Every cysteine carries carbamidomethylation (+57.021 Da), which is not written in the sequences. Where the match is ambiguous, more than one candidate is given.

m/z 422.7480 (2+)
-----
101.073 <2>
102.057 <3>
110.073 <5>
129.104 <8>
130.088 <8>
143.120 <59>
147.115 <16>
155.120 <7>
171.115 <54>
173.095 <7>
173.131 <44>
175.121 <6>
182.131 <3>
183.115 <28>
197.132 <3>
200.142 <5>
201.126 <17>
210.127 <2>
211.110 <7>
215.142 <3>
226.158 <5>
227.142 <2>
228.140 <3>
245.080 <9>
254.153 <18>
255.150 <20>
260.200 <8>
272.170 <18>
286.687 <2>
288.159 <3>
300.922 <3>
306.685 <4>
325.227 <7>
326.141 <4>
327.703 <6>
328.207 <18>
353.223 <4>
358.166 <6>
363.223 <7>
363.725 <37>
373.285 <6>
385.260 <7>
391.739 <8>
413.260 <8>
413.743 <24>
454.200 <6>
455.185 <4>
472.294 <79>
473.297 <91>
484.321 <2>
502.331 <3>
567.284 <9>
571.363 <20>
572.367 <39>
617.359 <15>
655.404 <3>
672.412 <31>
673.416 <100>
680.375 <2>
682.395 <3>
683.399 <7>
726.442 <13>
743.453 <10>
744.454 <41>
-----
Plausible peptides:
#1 QVDELLK	90%
Formula: C37H65N9O13; Matched intensity: 14%; Bonds covered: 5 of 6; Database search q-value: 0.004; Precursor neutral mass: 843.481 Da
Assignments:
147.115,y1
260.200,y2
373.285,y3
502.331,y4
617.359,y5
228.140,b2
129.104,y1-18
130.088,y1-17
484.321,y4-18
210.127,b2-18
211.110,b2-17
326.141,b3-17
454.200,b4-18
455.185,b4-17
567.284,b5-18
680.375,b6-18
101.073,a1
200.142,a2
413.743,p-18^2
102.057,immonium E
Probable co-eluting peptide: VATVSLPR (2+, m/z 421.76): b2 171.115, y1 175.121, y3 385.260, y4 472.294, y5 571.363, y6 672.412, y7 743.453

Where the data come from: Sample conditions: material: bacterial cells; medium: meat simulation medium; time: exponential growth phase. Protease: trypsin. Run on Q Exactive HF-X, fragmented with HCD.